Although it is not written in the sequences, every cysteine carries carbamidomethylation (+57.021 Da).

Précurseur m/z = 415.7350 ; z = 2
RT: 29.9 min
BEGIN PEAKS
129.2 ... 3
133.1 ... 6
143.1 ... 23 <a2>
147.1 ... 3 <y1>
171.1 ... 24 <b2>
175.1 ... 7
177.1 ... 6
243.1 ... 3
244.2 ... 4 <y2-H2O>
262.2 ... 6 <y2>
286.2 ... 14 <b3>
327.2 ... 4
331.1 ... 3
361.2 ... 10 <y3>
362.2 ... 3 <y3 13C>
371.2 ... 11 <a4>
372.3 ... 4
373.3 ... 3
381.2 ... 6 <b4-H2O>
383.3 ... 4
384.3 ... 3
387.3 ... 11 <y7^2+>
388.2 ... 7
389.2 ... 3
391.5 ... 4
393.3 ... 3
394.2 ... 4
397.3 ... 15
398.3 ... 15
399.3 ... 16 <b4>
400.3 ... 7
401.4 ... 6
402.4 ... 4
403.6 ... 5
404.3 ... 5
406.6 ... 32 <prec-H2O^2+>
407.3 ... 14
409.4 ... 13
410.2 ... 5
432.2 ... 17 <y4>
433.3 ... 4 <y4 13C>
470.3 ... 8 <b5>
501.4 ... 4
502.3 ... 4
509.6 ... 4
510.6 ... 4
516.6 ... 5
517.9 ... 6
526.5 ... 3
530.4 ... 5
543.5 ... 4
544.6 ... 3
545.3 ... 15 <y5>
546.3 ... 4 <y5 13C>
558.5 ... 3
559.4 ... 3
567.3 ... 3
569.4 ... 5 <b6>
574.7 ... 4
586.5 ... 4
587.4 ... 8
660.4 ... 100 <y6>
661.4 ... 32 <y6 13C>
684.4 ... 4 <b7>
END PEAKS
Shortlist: {"GLDLAVDK": "99%"}
Chemical formula: C36H63N9O13 | Monoisotopic mass: 829.4545 Da | Precursor mass error: +1.1 ppm | Backbone bonds with an ion: 7 of 7 | Order not shown by the fragments: none

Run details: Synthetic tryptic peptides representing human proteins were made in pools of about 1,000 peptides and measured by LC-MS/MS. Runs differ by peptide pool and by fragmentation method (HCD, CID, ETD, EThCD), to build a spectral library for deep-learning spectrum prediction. Sample details: run type: standard; material: synthetic tryptic peptide pool. The instrument in this experiment was Orbitrap Fusion ETD; ions were fragmented by CID. MS2 resolution: low (0.5 m/z tolerance). The sample consists of synthetic peptides.